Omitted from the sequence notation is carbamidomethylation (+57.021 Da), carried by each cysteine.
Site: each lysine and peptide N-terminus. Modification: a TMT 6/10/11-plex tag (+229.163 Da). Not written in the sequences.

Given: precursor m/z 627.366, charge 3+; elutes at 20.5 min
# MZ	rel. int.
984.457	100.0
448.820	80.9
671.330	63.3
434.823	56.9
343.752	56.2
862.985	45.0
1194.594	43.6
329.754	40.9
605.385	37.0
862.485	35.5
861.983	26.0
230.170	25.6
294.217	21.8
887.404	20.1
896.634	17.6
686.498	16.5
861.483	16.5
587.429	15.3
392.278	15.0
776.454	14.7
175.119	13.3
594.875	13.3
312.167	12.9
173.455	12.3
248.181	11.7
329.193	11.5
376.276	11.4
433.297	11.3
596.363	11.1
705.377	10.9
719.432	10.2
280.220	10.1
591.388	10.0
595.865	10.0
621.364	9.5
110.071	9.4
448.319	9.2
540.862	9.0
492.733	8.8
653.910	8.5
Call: KVPLPSEPMNPGR
Certainty: very high, 99%
Other contenders: none in contention
Formula: C78[13C]8H144N20[15N]2O22S
Explained intensity: 63%
Backbone bonds with an ion: 11 of 12
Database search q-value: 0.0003
Protein: UBX domain-containing protein 11 (UBXN11, Q5T124)
Residues: 13-25
Precursor neutral mass: 1879.076 Da
Order taken from the database: P11-G12
Peak annotations: 175.119 -> y1; 230.170 -> tag ion; 294.217 -> b1²⁺; 312.167 -> y3-NH3; 329.193 -> y3; 343.752 -> b2²⁺; 392.278 -> b3²⁺; 448.820 -> b4²⁺; 492.733 -> y9²⁺; 540.862 -> b6²⁺; 587.429 -> b1; 605.385 -> b7²⁺; 621.364 -> p-H2O³⁺; 653.910 -> b8²⁺; 671.330 -> y6; 686.498 -> b2; 719.432 -> b9²⁺; 776.454 -> b10²⁺; 887.404 -> y8; 896.634 -> b4; 984.457 -> y9; 1194.594 -> y11

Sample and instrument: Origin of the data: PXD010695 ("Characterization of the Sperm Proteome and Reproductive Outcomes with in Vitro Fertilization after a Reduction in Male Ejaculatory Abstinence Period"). Sample source (organism): Homo sapiens. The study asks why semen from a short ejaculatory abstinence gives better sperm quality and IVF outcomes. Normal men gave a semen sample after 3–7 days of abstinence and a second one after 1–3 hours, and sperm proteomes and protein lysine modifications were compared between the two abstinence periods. The sample: material: sperm from semen; clinical group: normal. Proteolytic enzyme: trypsin. The instrument in this experiment was Orbitrap Fusion; ions were fragmented by HCD.